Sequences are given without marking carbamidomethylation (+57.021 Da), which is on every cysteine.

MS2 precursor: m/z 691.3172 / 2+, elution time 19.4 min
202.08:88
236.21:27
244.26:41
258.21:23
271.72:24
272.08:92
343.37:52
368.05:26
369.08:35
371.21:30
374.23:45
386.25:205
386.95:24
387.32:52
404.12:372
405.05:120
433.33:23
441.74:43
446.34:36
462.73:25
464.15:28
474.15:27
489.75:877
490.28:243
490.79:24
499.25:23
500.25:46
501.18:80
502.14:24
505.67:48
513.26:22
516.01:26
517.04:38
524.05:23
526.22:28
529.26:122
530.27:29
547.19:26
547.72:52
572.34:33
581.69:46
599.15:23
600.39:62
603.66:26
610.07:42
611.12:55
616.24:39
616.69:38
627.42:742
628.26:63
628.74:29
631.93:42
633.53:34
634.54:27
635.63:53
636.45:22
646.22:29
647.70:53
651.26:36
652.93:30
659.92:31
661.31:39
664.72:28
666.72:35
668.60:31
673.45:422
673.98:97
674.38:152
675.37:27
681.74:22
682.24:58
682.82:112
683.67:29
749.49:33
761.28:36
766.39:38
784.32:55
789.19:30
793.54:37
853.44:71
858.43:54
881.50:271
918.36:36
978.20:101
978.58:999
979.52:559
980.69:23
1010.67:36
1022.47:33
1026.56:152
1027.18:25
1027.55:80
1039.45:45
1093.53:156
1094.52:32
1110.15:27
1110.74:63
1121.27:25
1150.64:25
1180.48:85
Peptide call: NSSDPPPASGEAPR
Estimated confidence: very strong
Next best: n/a
Modified residues: none
Elemental formula: C56H88N18O23
Calculated monoisotopic mass: 1380.6270 Da
Precursor error: -5.2 ppm
Explained intensity: 49%
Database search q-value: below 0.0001
Taxon: Prymnesium parvum
Observed mass: 1380.620 Da
Order taken from the database: N1-S2, P7-A8, G10-E11, A12-R14
Identified fragments: y10 978.58, y10^2+ 489.75, y10 iso1 979.52, b4 404.12, y9 881.50, b4-18 386.25, y11 1093.53, y5 529.26, b4 iso1 405.05, y2 or b3-17 272.08, b2 202.08, y12 1180.48, b5 501.18, b9 853.44, y8 784.32, b11 1039.45, y6 616.24, b11-17 1022.47, y11 iso1 1094.52, y5 iso1 530.27, b5 iso1 502.14

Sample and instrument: The sample material stems from Prymnesium parvum. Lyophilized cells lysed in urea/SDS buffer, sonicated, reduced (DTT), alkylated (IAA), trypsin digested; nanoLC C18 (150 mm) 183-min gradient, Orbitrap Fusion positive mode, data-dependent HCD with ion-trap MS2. Conditions of this sample: strain: 12B1; material: lyophilized cell pellet; extract: tryptic peptides (urea/SDS lysate). The peptides result from digestion with trypsin. Fragmentation was carried out by CID, with Orbitrap Fusion as the instrument. Fragments were measured at unit resolution, so match them within 0.5 m/z.